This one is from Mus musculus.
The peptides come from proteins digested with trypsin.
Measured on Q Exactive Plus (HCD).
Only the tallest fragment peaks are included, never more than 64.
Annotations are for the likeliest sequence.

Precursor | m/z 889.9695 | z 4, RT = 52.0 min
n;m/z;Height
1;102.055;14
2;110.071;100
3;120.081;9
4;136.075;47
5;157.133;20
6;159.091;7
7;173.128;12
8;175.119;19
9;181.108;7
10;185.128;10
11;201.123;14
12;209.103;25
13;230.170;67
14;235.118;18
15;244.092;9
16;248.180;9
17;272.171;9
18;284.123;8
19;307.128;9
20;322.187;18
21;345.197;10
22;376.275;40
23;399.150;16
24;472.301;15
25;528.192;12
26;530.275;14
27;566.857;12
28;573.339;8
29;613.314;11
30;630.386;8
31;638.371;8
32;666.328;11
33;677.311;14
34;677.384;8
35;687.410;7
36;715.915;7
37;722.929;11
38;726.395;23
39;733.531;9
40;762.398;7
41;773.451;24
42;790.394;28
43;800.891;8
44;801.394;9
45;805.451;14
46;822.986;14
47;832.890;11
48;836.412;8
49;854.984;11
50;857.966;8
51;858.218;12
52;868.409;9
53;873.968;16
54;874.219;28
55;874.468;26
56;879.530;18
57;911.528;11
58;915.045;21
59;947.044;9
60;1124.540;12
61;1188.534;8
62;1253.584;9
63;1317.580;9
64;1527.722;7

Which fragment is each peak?
  376.275 y1 +K[+229.1629]
  733.531 y2 +K[+229.1629]
  805.451 y10^2
  854.984 y11^2 +V
  911.528 y12^2 +L
  947.044 y13^2 +A
  677.384 y14^3 +H
  345.197 b1 +[+229.1629]-D
  530.275 b3 +GQ
  677.311 b4 +M[+15.9949]
  790.394 b5 +L
  1188.534 b9
  1317.580 b10 +E
  1527.722 b12 +PL
  832.890 b13^2 +H
  868.409 b14^2 +A
  773.451 y10-CH4SO^2
  822.986 y11-CH4SO^2
  879.530 y12-CH4SO^2
  915.045 y13-CH4SO^2
  613.314 b4-CH4SO
  726.395 b5-CH4SO
  1124.540 b9-CH4SO
  1253.584 b10-CH4SO
  762.398 a5
  873.968 precursor-CH4SO^4
  284.123 int(PGE)
  322.187 int(LHA)
  399.150 int(PGED)
  528.192 int(PGEDE)
  102.055 imm. E
  110.071 imm. H
  230.170 tag ion
  874.219 precursor-CH4SO^4 isotope
  874.468 precursor-CH4SO^4 2nd isotope

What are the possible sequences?
  [+229.1629]-DGQM[+15.9949]LPGEDEPLHALVTANTM[+15.9949]ENVK[+229.1629]K[+229.1629], firm, 99%

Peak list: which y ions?
y1, y2, y10, y11, y12, y13 and y14.

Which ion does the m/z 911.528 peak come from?
m/z 911.528 is due to y12^2, that is, the last 12 residues (LVTANTMENVKK), charge 2+.

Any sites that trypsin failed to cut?
1, after K25.